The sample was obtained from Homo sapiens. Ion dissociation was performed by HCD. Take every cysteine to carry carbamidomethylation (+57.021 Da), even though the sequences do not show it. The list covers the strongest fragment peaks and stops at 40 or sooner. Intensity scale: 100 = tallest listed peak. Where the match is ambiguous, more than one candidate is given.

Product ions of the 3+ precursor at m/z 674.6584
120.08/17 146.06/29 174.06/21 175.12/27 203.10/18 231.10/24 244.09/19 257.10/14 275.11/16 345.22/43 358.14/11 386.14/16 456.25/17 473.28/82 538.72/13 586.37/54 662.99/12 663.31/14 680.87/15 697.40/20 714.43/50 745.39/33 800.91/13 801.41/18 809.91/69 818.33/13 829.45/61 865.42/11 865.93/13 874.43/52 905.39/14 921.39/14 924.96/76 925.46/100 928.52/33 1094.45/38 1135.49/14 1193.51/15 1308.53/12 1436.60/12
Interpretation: [+42.0106]-MTEEERFEVDQLQGLR, probability 99%
Calculated monoisotopic mass: 2020.9524 Da; Bonds covered: 13 of 15; Protein: Protein ITPRID2 (ITPRID2, P28290); Taxon: Homo sapiens; Residues the ladder does not order: F7-E8, G14-L15
Assignments:
F immonium: 120.08
a1+: 146.06
b1+: 174.06
y1+: 175.12
internal TE-CO: 203.10
internal TE: 231.10
internal DQ: 244.09
b2-H2O+: 257.10
b2+: 275.11
y3+: 345.22
b3-H2O+: 386.14
y4-NH3+: 456.25
y4+: 473.28
b8-H2O++: 538.72
y5+: 586.37
y11++: 680.87
y6-NH3+: 697.40
y6+: 714.43
y12++: 745.39
y13-H2O++: 800.91
y13-H2O++ M+1: 801.41
y13++: 809.91
b6+: 818.33
y7+: 829.45
y14-H2O++: 865.42
y14-NH3++: 865.93
y14++: 874.43
y15++: 924.96
y15++ M+1: 925.46
y8+: 928.52
b8+: 1094.45
b9+: 1193.51
b10+: 1308.53
b11+: 1436.60